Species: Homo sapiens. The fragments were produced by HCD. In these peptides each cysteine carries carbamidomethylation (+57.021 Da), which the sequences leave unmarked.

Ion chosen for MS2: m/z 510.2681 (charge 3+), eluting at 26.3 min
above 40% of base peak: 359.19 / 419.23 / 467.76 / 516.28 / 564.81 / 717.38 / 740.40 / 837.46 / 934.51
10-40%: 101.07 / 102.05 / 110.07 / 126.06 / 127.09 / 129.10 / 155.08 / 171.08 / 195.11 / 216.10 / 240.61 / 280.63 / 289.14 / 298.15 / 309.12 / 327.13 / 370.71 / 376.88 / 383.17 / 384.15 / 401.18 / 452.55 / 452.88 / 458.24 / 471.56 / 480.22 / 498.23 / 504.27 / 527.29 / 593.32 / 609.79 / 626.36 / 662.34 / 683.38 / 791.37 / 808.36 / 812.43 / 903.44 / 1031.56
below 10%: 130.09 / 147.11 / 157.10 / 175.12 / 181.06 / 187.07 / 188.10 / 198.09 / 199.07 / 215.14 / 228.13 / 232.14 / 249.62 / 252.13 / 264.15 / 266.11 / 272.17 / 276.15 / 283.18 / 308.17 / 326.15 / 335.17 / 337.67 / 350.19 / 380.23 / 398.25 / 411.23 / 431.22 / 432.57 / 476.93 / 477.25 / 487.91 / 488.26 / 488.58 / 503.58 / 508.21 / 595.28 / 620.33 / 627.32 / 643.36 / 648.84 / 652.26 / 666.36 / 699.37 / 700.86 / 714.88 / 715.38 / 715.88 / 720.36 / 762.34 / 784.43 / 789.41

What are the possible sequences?
  QSQGPPPPPGKPEGR (confident)

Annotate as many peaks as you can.
101.07 (a1), 102.05 (E immonium), 127.09 (internal GP-CO), 155.08 (internal GP), 175.12 (y1), 187.07 (internal EG), 188.10 (a2), 195.11 (internal PP), 198.09 (b2-H2O), 199.07 (b2-NH3), 216.10 (b2), 232.14 (y2), 252.13 (internal GPP), 283.18 (internal PGK), 326.15 (b3-H2O), 327.13 (b3-NH3), 370.71 (y7++), 383.17 (b4-H2O), 384.15 (b4-NH3), 401.18 (b4), 419.23 (y8++), 458.24 (y4), 467.76 (y9++), 480.22 (b5-H2O), 498.23 (b5), 504.27 (precursor-H2O+++), 516.28 (y10++), 564.81 (y11++), 593.32 (y12++), 595.28 (b6), 643.36 (y6), 648.84 (y13-NH3++), 740.40 (y7), 837.46 (y8), 934.51 (y9), 1031.56 (y10)

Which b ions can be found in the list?
b2, b4, b5 and b6.

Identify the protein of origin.
Basic salivary proline-rich protein 4 (PRB4, P10163), residues 67 to 81.

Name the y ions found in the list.
y1, y2, y4, y6, y7, y8, y9, y10, y11 and y12.